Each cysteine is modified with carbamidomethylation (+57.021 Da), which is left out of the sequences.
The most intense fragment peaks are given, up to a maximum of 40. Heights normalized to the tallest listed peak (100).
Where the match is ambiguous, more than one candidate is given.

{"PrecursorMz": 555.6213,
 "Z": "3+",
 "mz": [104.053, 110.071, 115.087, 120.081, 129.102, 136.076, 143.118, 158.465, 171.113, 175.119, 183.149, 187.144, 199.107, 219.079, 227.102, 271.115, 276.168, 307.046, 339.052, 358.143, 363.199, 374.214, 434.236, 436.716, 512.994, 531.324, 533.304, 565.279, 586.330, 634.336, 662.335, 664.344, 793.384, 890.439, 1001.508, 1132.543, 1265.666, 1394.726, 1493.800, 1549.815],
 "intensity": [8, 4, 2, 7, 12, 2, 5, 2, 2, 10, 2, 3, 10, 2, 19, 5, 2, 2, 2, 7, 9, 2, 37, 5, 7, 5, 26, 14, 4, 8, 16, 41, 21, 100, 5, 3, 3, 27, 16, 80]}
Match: FKSMAPLPEMVATSR
ID confidence: 0.99
Modifications: none
Calculated mass: 1663.8426 Da
Intensity explained: 66%
Bonds covered: 10 of 14
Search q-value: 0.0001
From protein: Methyl-accepting chemotaxis protein II (tar, P07017)
Location: 107-121
Protein's organism: Escherichia coli
Neutral mass: 1663.842 Da
Order taken from the database: F1-K2, M4-A5, A12-S14
Peak labels:
  104.053 Imm-M
  120.081 Imm-F
  143.118 int. VA-CO
  171.113 int. VA
  175.119 y1
  199.107 int. PE-CO
  219.079 int. SM
  227.102 int. PE
  276.168 b2
  358.143 int. PEM
  363.199 b3
  434.236 y4
  436.716 y8-H2O++
  533.304 y5
  565.279 b5
  634.336 a6
  662.335 b6
  664.344 y6
  793.384 y7
  890.439 y8
  1001.508 b9
  1132.543 b10

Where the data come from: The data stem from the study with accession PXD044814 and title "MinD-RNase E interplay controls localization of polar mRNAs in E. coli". The sample originates from Escherichia coli. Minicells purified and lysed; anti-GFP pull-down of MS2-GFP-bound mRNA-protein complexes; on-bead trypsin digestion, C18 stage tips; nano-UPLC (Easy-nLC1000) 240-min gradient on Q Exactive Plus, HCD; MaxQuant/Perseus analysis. The sample: strain: chi1488 (minicell-producing); material: minicells (cell poles); extract: anti-GFP pull-down of MS2-GFP-bound RNA, on-bead tryptic digest. The digestion used trypsin. What were the spectra measured on? Q Exactive Plus. Peaks come from MaxQuant's processed lists, in which most multiply charged fragments are given as 1+.